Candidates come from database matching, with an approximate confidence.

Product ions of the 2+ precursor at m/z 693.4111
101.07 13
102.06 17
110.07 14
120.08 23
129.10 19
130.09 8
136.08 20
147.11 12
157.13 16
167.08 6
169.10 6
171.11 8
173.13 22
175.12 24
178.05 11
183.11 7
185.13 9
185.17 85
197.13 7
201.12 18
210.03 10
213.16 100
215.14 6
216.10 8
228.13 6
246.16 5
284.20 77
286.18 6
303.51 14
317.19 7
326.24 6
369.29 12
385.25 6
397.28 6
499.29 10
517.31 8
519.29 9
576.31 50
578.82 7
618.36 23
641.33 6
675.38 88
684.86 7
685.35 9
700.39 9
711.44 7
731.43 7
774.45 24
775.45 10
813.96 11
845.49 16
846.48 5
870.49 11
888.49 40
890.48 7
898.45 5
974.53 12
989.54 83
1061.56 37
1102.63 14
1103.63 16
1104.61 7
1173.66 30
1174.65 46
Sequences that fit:
1. VLAITNVVGSSVAR (almost certain)
Mods: none
Chemical formula: C60H108N18O19
Calculated mass: 1384.8038 Da
Precursor mass error: +2.8 ppm
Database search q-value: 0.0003
Precursor neutral mass: 1384.808 Da
Marked peaks: y1 = 175.12, y2 = 246.16, y5 = 519.29, y6 = 576.31, y7 = 675.38, y8 = 774.45, y9 = 888.49, y10 = 989.54, y11 = 1102.63, y12 = 1173.66, b2 = 213.16, b3 = 284.20, b4 = 397.28, b7 = 711.44, y12-NH3++ = 578.82, a2 = 185.17, a4 = 369.29, internal LA-CO = 157.13, internal VA = 171.11, internal LA = 185.13, internal IT-H2O = 197.13, internal IT = 215.14, internal TN = 216.10, internal AIT = 286.18, y11 isotope = 1103.63

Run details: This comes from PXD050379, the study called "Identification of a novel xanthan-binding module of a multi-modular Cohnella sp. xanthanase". Organism of origin: Cohnella sp. Recorded for this sample: strain: 56 VKM B-36720; genome: JAZDQE000000000; material: culture supernatant (secretome); extract: in-gel tryptic digest. Proteins were subjected to digestion with trypsin. The spectra come from Q Exactive HF, and fragmentation was by HCD.